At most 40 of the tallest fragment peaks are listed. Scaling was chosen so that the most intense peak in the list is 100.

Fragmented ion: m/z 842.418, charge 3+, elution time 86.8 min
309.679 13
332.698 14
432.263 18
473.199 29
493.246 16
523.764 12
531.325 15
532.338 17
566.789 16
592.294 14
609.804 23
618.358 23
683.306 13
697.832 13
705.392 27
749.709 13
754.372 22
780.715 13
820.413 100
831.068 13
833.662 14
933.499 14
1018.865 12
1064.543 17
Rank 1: AVFDLDSGNVISDQMLDSSVVSAR (90%)
Explained intensity: 57%
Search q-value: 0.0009
Source protein: Uncharacterized protein (A0A6M4B741)
Location: 299-322
Peptide ends: one end was not made by the enzyme
Residues the ladder does not order: A1-V10, S12-Q14, V21-R24
Interpreted peaks: y8 820.413, y7 705.392, y6 618.358, y14²⁺ 754.372, y4 432.263, y10 1064.543, y5 531.325, y9 933.499, y6²⁺ 309.679, y13²⁺ 697.832, y10-H2O²⁺ 523.764

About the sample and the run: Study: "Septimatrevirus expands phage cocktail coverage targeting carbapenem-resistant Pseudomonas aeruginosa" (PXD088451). Peptides were generated by digestion with trypsin. For these measurements the instrument was timsTOF HT.